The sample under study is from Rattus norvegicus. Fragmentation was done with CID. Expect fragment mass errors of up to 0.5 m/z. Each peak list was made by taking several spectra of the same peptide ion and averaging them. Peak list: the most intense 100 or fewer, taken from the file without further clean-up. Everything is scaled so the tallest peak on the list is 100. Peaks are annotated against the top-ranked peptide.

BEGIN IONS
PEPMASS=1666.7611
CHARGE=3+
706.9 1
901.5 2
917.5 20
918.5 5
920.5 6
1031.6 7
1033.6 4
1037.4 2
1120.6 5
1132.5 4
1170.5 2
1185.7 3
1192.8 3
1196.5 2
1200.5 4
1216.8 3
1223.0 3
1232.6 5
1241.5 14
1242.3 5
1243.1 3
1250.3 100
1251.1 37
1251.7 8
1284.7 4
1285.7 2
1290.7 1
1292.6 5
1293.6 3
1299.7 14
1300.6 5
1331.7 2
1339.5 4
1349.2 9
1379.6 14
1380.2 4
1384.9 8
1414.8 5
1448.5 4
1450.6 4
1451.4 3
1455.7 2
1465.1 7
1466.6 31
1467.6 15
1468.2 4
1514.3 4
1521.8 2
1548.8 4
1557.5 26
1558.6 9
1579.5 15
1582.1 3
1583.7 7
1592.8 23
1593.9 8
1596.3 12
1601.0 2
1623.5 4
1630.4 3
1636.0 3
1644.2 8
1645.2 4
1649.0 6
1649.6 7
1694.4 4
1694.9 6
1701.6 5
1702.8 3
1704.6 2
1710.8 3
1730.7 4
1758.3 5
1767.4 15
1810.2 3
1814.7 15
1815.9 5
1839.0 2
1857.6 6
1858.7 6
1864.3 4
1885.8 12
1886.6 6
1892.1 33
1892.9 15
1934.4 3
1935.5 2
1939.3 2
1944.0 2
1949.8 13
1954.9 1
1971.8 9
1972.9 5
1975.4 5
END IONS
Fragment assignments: 917.5 (y8); 1031.6 (y9 +N); 1132.5 (y10 +T); 1292.6 (y11 +C(cam)); 1379.6 (y12 +S); 1466.6 (y13 +S); 1579.5 (y14 +I); 1971.8 (y17 +NYD); 1299.7 (y23^2); 1557.5 (y28^2); 1592.8 (y29^2 +A); 1730.7 (y31^2 +YI); 1892.1 (y35^2); 1949.8 (y36^2 +D); 1596.3 (y45^3); 1701.6 (b17); 1814.7 (b18 +I); 1885.8 (b19 +A); 1514.3 (b30^2); 1450.6 (b15-NH3); 1241.5 (b25-H2O^2); 1250.3 (b25^2 or y22^2); 918.5 (y8 13C); 1293.6 (y11 13C); 1451.4 (b15-NH3 13C); 1972.9 (y17 13C)
Proposed peptide: IVNGEADAMSLDGGHAYIAGQC(cam)GLVPVMAENYDISSC(cam)TNPQSDVFPK [90%]
PTMs: carbamidomethylation on C22 and carbamidomethylation on C37
Matched intensity: 54%
Protein match: Serotransferrin (Tf, P12346)
Position in protein: 399-445
Residues whose order the peaks leave open: I1-V2, N3-L11, G13-A16, G20-L24, V25-E30, N31-D33, P40-K47